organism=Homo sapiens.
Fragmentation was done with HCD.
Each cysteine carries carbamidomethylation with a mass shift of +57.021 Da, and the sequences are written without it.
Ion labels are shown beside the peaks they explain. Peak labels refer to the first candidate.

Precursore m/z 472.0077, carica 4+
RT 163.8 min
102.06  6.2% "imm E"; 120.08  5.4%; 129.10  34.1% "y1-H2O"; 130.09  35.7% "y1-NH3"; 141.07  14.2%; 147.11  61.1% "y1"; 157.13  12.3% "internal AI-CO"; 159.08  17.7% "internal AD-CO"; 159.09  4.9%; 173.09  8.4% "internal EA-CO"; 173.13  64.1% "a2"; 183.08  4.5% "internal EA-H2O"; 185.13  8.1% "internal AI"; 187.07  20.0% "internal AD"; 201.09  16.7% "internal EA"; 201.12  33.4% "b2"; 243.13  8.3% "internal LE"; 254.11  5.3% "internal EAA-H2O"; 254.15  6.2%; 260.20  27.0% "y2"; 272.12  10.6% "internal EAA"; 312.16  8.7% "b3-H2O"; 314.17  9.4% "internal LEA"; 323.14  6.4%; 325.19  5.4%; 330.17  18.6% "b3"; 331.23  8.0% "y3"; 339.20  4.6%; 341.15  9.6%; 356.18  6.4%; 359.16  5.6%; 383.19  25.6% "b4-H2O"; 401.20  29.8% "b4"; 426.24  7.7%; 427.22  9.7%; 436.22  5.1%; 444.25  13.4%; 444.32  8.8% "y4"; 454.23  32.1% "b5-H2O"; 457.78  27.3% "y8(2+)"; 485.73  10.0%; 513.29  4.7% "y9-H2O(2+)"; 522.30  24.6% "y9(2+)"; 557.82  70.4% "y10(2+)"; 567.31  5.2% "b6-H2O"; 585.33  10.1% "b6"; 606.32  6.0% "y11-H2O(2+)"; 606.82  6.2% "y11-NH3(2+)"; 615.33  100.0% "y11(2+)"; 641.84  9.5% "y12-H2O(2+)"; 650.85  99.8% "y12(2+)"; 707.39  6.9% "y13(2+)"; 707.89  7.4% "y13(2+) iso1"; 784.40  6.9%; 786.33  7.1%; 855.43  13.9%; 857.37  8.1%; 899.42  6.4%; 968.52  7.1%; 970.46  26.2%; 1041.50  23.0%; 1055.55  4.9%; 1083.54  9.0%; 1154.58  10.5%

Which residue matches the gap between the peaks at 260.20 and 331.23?
Difference 71.03, in line with alanine (A) (residue mass 71.04).

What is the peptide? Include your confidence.
1) SLEAAIADAEQRGELAIK [99%]

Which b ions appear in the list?
b2, b3, b4 and b6.

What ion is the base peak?
The signal at m/z 615.33 corresponds to y11(2+), namely the last 11 residues (DAEQRGELAIK), charge 2+.

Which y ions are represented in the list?
y1, y2, y3, y4, y8, y9, y10, y11, y12 and y13.

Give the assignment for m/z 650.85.
m/z 650.85 = y12(2+); the last 12 residues (ADAEQRGELAIK), charge 2+.